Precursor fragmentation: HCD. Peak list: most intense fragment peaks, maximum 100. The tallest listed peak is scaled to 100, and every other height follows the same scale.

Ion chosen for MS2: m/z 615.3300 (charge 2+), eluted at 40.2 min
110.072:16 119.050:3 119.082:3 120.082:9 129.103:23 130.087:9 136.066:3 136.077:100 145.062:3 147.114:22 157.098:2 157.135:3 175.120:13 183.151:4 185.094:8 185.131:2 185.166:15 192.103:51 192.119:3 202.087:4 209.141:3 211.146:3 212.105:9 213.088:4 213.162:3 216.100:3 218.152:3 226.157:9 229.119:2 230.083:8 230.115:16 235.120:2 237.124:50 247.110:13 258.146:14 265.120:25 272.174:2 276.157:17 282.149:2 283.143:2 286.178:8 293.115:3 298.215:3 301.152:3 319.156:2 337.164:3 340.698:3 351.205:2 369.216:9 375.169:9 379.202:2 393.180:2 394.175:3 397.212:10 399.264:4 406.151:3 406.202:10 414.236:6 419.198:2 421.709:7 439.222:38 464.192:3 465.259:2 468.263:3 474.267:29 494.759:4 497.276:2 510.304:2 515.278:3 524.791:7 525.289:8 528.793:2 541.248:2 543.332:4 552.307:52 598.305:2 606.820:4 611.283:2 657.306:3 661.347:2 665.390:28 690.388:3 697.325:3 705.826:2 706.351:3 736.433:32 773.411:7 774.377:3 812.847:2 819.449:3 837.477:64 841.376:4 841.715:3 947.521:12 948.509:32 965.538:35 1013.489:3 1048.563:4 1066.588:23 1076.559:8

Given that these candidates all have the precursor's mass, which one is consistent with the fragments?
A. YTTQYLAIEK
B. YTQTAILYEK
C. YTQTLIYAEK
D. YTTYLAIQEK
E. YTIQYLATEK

Choice B (YTQTAILYEK).

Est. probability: 0.99
Peak annotations: 147.114 (y1), 276.157 (y2), 439.222 (y3), 552.307 (y4), 665.390 (y5), 736.433 (y6), 837.477 (y7), 965.538 (y8), 1066.588 (y9), 265.120 (b2), 393.180 (b3), 129.103 (y1-H2O), 130.087 (y1-NH3), 258.146 (y2-H2O), 947.521 (y8-H2O), 948.509 (y8-NH3), 474.267 (y8-H2O++), 524.791 (y9-H2O++), 525.289 (y9-NH3++), 247.110 (b2-H2O), 375.169 (b3-H2O), 237.124 (a2), 606.820 (p-NH3++), 157.135 (int. AI-CO), 185.131 (int. AI), 212.105 (int. TQ-H2O), 230.115 (int. TQ), 283.143 (int. QTA-H2O), 286.178 (int. TAI), 293.115 (int. YE), 298.215 (int. AIL), 301.152 (int. QTA), 399.264 (int. TAIL), 406.202 (int. LYE), 414.236 (int. QTAI), 136.077 (Y immonium)